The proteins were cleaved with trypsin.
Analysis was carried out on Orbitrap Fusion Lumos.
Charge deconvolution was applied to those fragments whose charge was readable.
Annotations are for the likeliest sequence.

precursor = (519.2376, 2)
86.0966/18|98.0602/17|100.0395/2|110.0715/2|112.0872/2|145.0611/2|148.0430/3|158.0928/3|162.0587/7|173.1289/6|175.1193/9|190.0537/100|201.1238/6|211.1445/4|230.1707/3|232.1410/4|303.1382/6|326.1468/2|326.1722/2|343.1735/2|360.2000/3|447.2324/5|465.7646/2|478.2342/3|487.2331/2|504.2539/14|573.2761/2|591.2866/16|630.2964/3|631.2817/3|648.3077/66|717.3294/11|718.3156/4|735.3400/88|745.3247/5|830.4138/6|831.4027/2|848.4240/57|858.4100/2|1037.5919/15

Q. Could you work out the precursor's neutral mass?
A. 1036.461 Da, from (m/z − 1.00728) × 2.

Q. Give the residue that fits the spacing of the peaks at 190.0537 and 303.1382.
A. The two peaks differ by 113.0845; this matches leucine or isoleucine (L/I), residue mass 113.0841.

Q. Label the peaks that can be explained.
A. 190.0537 [b1] | 735.3400 [y8] | 648.3077 [y7] | 848.4240 [y9] | 86.0966 [imm L/I] | 591.2866 [y6] | 504.2539 [y5] | 717.3294 [y8-18] | 175.1193 [y1] | 162.0587 [a1] | 830.4138 [y9-18] | 303.1382 [b2] | 201.1238 [internal LS] | 173.1289 [internal LS-28] | 447.2324 [y4] | 718.3156 [y8-17] | 232.1410 [y2] | 630.2964 [y7-18] | 158.0928 [y1-17] | 631.2817 [y7-17] | 360.2000 [y3] | 343.1735 [y3-17] | 145.0611 [internal SG] | 112.0872 [imm R-17] | 831.4027 [y9-17] | 573.2761 [y6-18] | 326.1722 [b3-64]

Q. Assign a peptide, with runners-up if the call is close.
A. [Acetyl]-M[Oxidation]LSGSGSQGR
Assignment confidence: 99%

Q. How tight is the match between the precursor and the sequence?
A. A theoretical m/z of 519.2377 puts the error at -0.1 ppm.

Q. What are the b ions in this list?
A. b1 and b2.

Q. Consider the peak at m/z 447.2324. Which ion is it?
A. Assignment for m/z 447.2324: y4, i.e. the last 4 residues (SQGR), charge 1+.

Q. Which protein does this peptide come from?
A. Caldesmon 1 (Cald1, D3Z6I7), residues 1 to 10.